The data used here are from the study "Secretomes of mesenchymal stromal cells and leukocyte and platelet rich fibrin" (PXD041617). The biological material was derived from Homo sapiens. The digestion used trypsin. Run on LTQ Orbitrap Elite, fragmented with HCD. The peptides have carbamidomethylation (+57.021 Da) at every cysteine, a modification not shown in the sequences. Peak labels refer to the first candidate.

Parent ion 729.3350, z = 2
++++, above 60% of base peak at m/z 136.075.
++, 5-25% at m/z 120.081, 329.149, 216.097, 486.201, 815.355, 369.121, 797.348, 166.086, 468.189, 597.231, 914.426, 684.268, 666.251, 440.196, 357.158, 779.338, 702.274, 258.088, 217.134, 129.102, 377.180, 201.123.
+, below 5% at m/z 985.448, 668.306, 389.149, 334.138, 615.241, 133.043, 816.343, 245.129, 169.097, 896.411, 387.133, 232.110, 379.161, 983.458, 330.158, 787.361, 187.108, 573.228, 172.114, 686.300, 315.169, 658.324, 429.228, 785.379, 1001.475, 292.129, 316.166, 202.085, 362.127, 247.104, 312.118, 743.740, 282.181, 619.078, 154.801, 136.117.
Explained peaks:
120.081 imm. F
133.043 imm. C(cam)
136.075 imm. Y
166.086 y1
169.097 VS-H2O internal
187.108 VS internal
201.123 SL internal
216.097 SQ internal
258.088 PC internal
292.129 QY internal
329.149 y2
357.158 PCV internal
369.121 b3-H2O
379.161 SQY internal
387.133 b3
389.149 CVE internal
468.189 b4-H2O
486.201 b4
597.231 b5-H2O
615.241 b5
684.268 b6-H2O
702.274 b6
787.361 a7
797.348 b7-H2O
815.355 b7
896.411 b8-H2O
914.426 b8
ID: EPCVESLVSQYF (confidence 0.99)
Mods: only the fixed ones
Chemical formula: C65H96N14O22S
Monoisotopic mass: 1456.6544 Da
Error: +0.7 ppm
Bonds covered: 8 of 11
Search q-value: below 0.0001
From protein: Apolipoprotein A-II (APOA2, P02652)
Position in protein: 27-38
Organism: Homo sapiens
Measured neutral mass: 1456.655 Da
Termini: one end was not made by the enzyme
Residues the ladder does not order: E1-C3, S9-Q10